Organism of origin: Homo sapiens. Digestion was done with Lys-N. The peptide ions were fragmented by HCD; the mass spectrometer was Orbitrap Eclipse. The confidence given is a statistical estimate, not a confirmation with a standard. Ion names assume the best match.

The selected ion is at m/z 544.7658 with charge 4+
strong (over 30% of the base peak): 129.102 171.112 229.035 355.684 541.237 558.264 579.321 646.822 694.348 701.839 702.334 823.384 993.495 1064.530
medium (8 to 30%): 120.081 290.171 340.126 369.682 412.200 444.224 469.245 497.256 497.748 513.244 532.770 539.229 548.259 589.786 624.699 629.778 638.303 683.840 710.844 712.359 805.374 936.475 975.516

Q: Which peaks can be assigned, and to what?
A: 579.321 is y4+ | 290.171 is y4++ | 694.348 is y5+ | 823.384 is y6+ | 412.200 is y6++ | 936.475 is y7+ | 993.495 is y8+ | 497.256 is y8++ | 1064.530 is y9+ | 532.770 is y9++ | 589.786 is y10++ | 646.822 is y11++ | 710.844 is y12++ | 444.224 is b3+ | 558.264 is b4+ | 129.102 is y1-H2O+ | 805.374 is y6-H2O+ | 701.839 is y12-H2O++ | 702.334 is y12-NH3++ | 541.237 is b4-NH3+ | 638.303 is b5-NH3+ | 369.682 is b6-H2O++ | 171.112 is int GL | 120.081 is Imm-F

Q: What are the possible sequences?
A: {"KWENPTQNNAGLEDFERK": "99%"}

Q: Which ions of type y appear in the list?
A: y4, y5, y6, y7, y8, y9, y10, y11 and y12.

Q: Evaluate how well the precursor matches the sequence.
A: The expected m/z is 544.7659, making the error -0.2 ppm.